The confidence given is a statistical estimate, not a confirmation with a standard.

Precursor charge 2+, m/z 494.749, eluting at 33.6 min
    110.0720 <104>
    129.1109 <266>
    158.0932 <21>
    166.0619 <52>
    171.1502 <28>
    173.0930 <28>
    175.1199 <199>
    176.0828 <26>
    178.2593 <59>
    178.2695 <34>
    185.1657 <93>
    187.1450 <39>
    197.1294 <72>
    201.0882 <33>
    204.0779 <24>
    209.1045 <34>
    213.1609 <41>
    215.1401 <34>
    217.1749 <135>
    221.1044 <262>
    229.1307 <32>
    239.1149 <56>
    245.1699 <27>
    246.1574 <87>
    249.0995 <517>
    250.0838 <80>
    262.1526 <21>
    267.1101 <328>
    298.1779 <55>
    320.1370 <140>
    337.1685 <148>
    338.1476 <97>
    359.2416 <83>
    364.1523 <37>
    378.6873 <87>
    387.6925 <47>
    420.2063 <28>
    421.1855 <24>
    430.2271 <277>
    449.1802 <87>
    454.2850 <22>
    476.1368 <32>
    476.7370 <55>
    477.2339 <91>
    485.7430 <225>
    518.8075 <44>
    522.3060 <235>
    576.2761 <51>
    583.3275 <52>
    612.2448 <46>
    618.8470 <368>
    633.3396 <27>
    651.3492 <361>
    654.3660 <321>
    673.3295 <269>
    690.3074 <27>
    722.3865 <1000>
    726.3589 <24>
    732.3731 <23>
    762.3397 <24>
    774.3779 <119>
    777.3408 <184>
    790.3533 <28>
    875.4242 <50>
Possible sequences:
* EHAEYLAR (99%)
Formula: C43H65N13O14
Share of listed intensity explained: 55%
Protein match: Peroxidase protein (RHE_CH01162, Q2KB19)
Position in protein: 223-230
Taxon: Rhizobium etli
Precursor neutral mass: 987.483 Da
Ion assignments:
175.12: y1
246.16: y2
359.24: y3
522.31: y4
651.35: y5
722.39: y6
430.23: y7 2+
267.11: b2
338.15: b3
158.09: y1-NH3
229.13: y2-NH3
633.34: y5-H2O
249.10: b2-H2O
320.14: b3-H2O
449.18: b4-H2O
612.24: b5-H2O
239.11: a2
485.74: p-H2O 2+
173.09: AE-CO internal
201.09: AE internal
209.10: HA internal
364.15: AEY internal
477.23: AEYL internal
110.07: immonium H
Another precursor seems to contribute: ITTPGEQSR (2+, m/z 494.76): b2 215.14, y2 262.15, y5 576.28, y6 673.33, y7 774.38, y8 875.42

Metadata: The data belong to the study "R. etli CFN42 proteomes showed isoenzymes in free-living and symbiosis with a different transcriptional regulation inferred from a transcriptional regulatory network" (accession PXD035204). Source organism: Rhizobium etli CFN 42. Conditions of this sample: strain: CFN42; material: bacteroids from root nodules; setting: symbiosis with Phaseolus vulgaris; time: 18 days post-inoculation. The digestion used trypsin. Mass spectrometer LTQ, fragmentation HCD.